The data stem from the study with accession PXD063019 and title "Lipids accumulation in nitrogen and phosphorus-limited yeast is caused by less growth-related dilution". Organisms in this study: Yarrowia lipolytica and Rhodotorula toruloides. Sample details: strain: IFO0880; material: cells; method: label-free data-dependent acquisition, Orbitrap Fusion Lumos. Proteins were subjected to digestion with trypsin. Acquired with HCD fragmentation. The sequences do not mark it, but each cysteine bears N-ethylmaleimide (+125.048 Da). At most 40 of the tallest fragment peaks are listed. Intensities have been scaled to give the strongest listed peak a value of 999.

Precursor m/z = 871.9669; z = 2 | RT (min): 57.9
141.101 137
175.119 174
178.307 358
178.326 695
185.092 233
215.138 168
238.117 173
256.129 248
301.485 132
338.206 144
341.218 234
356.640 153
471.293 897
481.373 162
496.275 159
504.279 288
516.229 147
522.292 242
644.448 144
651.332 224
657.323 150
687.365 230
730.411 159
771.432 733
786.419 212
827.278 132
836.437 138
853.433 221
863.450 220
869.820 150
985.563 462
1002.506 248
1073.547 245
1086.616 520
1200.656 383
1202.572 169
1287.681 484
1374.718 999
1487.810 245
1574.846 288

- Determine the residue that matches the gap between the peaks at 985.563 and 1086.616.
  The match is threonine (T): gap 101.053, residue mass 101.048.

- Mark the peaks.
  y1 (175.119) | y4 (504.279) | y7 (771.432) | y9 (985.563) | y10 (1086.616) | y11 (1200.656) | y12 (1287.681) | y13 (1374.718) | y14 (1487.810) | y15 (1574.846) | y16(2+) (836.437) | b3 (256.129) | b7 (657.323) | b3-H2O (238.117) | b9-H2O (853.433) | a2 (141.101) | parent-NH3(2+) (863.450) | int PS (185.092) | int TL (215.138)

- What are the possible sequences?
  #1 APSISSNTLTPAVVTER (99%)

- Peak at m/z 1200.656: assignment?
  The signal at m/z 1200.656 corresponds to y11, namely the last 11 residues (NTLTPAVVTER), charge 1+.

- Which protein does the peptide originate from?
  Conserved oligomeric Golgi complex subunit 1 (FGENESH: predicted gene_7.288, A0A0K3CHF3, Rhodotorula toruloides), residues 378 to 394.

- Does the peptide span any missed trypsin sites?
  Zero missed sites.